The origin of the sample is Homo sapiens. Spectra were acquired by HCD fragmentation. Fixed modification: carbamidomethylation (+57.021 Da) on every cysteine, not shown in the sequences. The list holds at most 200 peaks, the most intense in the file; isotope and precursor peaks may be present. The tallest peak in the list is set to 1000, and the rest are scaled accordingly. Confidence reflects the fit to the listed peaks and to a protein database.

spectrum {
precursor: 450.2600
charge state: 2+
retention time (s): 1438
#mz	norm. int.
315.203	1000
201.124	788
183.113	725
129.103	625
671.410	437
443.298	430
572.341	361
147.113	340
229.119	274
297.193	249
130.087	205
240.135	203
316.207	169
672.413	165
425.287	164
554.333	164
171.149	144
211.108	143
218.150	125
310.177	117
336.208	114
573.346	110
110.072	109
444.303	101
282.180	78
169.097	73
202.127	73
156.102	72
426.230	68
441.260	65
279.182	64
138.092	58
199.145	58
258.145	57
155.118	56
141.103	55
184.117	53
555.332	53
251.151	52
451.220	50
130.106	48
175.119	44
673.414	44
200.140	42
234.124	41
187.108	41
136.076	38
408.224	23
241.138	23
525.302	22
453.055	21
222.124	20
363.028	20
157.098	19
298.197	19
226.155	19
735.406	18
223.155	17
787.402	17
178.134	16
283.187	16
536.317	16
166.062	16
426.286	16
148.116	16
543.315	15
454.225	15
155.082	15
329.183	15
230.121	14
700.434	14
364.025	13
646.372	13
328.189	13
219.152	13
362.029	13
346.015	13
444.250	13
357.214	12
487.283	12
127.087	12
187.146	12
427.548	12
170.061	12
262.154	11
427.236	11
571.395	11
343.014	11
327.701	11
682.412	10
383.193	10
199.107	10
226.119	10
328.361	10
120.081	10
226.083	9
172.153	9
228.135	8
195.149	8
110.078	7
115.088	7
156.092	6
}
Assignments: y_1 = 147.11, y_2 = 218.15, y_3 = 315.20, y_4 = 443.30, y_5 = 572.34, y_6 = 671.41, y_6++ = 336.21, b_2 = 229.12, b_3 = 328.19, y_1-H2O = 129.10, y_1-NH3 = 130.09, y_2-H2O = 200.14, y_3-H2O = 297.19, y_4-H2O = 425.29, y_5-H2O = 554.33, b_2-H2O = 211.11, b_3-H2O = 310.18, b_7-H2O = 735.41, a_2 = 201.12, p-H2O++ = 441.26, int. PA-CO = 141.10, int. PA = 169.10, int. VV-CO = 171.15, int. VV = 199.15, int. KP = 226.16, int. EK-H2O = 240.14, int. EK = 258.15, int. VEK = 357.21, y_1-H2O 13C = 130.11, y_1 13C = 148.12, int. VV-CO 13C = 172.15, a_2 13C = 202.13, y_2 13C = 219.15, b_2 13C = 230.12, int. EK-H2O 13C = 241.14, y_3-H2O 13C = 298.20, y_3 13C = 316.21, y_4-H2O 13C = 426.29, y_4 13C = 444.30, y_5-H2O 13C = 555.33, y_5 13C = 573.35, y_6 13C = 672.41, y_6 13C2 = 673.41
Rank 1: EVVEKPAK
Confidence: 0.90
Calculated monoisotopic mass: 898.5124 Da | Cleavages seen: 6 of 7 | Organism: Homo sapiens | Neutral mass: 898.505 Da | Order not fixed by the main ion series: E1-V2